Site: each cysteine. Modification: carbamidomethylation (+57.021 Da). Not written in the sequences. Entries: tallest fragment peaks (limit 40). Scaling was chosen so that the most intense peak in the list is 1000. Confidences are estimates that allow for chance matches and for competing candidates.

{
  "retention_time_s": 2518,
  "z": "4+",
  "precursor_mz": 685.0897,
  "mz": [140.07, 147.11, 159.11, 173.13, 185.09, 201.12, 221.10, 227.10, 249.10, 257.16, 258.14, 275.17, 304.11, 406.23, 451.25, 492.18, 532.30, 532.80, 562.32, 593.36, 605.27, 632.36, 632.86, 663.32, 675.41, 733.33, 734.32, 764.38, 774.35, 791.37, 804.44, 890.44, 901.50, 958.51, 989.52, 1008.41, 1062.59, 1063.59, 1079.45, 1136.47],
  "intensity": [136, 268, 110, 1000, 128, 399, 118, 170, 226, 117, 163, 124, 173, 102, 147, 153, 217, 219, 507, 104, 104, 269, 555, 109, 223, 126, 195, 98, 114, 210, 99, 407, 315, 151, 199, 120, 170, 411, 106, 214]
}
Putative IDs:
- QHDQLEAQKLEYHQVVQQMEQK: 90%
Mods: none; Chemical formula: C117H185N35O39S; Precursor error: +0.3 ppm; Bond coverage: 7 of 21; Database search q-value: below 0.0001; Protein match: Nucleobindin 2 (NUCB2, F6Q8A8); Protein positions: 392-413; Taxon: Bos taurus; Measured neutral mass: 2736.330 Da; Residues whose order the peaks leave open: Q1-A7, Q8-Q14, Q18-E20
What each peak is: 147.11: y1, 249.10: b2-NH3, 257.16: y2-H2O, 258.14: y2-NH3, 275.17: y2, 492.18: b4-NH3, 605.27: b5-NH3, 663.32: y5, 733.33: b6-H2O, 734.32: b6-NH3, 774.35: y6-NH3, 791.37: y6, 890.44: y7, 958.51: y15^2, 989.52: y8

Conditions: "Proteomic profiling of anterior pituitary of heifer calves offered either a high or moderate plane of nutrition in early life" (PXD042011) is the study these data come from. The sample originates from Bos taurus. The sample: material: anterior pituitary; time: 21 weeks of age. Proteolysis: trypsin. Which instrument and fragmentation? Q Exactive HF and HCD.